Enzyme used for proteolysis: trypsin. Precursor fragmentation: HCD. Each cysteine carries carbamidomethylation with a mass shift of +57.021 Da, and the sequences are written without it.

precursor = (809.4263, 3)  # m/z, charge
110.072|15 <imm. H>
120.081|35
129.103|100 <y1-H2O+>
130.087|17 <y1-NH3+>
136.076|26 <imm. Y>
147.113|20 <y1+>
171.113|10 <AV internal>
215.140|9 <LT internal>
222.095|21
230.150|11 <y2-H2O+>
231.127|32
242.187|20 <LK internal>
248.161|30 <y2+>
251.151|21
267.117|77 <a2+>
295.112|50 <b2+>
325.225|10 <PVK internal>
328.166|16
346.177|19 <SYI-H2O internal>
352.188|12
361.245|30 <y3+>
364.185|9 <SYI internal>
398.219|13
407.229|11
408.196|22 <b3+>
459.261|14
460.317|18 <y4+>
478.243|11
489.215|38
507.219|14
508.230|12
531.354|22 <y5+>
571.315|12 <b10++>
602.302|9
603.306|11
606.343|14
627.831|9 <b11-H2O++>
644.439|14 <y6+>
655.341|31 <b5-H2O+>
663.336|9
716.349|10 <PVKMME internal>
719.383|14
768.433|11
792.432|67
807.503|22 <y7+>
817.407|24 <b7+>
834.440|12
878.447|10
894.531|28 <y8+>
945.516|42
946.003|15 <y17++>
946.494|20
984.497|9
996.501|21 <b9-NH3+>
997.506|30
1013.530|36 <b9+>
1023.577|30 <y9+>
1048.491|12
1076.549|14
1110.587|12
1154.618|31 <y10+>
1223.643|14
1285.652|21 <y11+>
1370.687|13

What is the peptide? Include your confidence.
MYLKHGSPVKMMESYIAVLTK
P(correct): 0.99

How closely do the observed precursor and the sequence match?
Taking 809.4263 as the calculated m/z, the error equals 0.0 ppm.

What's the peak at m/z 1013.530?
The identity of the m/z 1013.530 peak is b9+: the first 9 residues (MYLKHGSPV), charge 1+.